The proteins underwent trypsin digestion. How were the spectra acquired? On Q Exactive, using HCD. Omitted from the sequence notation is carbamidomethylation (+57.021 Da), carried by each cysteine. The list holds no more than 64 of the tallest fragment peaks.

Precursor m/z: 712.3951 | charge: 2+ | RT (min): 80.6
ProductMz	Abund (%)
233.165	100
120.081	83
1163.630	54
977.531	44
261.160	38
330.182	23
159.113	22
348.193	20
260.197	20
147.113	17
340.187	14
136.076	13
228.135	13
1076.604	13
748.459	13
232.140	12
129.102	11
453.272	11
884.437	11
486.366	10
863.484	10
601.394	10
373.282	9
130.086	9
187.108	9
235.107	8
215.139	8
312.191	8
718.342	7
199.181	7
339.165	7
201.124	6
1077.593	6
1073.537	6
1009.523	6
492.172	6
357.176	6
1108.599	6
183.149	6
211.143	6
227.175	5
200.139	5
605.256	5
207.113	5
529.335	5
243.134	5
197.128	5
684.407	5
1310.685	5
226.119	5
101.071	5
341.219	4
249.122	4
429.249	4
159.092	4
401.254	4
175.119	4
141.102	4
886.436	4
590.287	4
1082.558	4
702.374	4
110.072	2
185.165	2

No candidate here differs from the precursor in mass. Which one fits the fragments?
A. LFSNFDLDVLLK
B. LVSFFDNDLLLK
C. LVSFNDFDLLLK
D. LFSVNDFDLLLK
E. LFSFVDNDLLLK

Best fit: D

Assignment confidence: near certain, 99%
Fragment annotation: 120.081 (imm F); 129.102 (y(1)-H2O+); 130.086 (y(1)-NH3+); 147.113 (y(1)+); 159.113 (internal SV-CO); 187.108 (internal SV); 199.181 (internal LL-CO); 207.113 (internal FS-CO); 227.175 (internal LL); 233.165 (a(2)+); 235.107 (internal FS); 260.197 (y(2)+); 261.160 (b(2)+); 330.182 (b(3)-H2O+); 348.193 (b(3)+); 373.282 (y(3)+); 429.249 (b(4)-H2O+); 486.366 (y(4)+); 492.172 (internal NDFD); 601.394 (y(5)+); 748.459 (y(6)+); 863.484 (y(7)+); 977.531 (y(8)+); 1076.604 (y(9)+); 1163.630 (y(10)+); 1310.685 (y(11)+)